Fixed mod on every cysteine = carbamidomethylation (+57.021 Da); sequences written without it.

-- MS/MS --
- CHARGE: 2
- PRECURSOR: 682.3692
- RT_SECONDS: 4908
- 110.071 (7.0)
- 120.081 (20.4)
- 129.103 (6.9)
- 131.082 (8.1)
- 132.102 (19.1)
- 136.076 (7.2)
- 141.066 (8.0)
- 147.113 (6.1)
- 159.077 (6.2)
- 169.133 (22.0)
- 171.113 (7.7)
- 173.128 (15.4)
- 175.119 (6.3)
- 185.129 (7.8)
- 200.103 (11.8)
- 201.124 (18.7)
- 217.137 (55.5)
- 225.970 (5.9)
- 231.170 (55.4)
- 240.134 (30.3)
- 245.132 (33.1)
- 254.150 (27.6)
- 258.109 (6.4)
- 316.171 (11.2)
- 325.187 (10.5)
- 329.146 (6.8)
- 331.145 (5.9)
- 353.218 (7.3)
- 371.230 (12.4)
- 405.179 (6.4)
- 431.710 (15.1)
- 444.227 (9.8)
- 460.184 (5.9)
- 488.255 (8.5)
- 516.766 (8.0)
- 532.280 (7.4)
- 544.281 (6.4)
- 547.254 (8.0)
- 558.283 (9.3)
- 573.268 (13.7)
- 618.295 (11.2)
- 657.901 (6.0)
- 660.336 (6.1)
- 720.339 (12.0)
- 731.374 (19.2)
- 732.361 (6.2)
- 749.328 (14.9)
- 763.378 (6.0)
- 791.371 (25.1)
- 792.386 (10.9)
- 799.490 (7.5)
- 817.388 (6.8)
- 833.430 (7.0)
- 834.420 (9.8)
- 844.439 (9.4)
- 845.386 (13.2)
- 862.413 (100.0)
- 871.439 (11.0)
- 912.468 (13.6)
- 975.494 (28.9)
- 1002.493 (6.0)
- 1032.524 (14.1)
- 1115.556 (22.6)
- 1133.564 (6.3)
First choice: LMAQEFAALGTVL
Assignment confidence: 99%
Formula: C62H102N14O18S | Mass error: +1.6 ppm | Intensity explained: 64% | Backbone bonds with an ion: 11 of 12 | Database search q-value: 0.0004 | Specificity: one end was not made by the enzyme | Residues whose order the peaks leave open: L1-M2
Fragment annotation:
132.102: y1
231.170: y2
245.132: b2
316.171: b3
444.227: b4
573.268: b5
720.339: b6
791.371: b7
862.413: b8
975.494: b9
1032.524: b10
1133.564: b11
371.230: y4-H2O
845.386: b8-NH3
1115.556: b11-H2O
217.137: a2
763.378: a7
834.420: a8
131.082: internal-GT-CO
141.066: internal-GT-H2O
159.077: internal-GT
171.113: internal-LG
173.128: internal-TV-CO
185.129: internal-AL
200.103: internal-AQ
201.124: internal-TV
258.109: internal-QE
329.146: internal-AQE
331.145: internal-MAQ
405.179: internal-QEF
460.184: internal-MAQE
120.081: F immonium

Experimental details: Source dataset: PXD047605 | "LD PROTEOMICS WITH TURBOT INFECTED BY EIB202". The sample comes from Scophthalmus maximus. Conditions of this sample: material: liver lipid droplets; time: 48 hours post-injection; treatment: PBS injection (control). Enzyme: trypsin. Spectra from Q Exactive HF, fragmentation method HCD.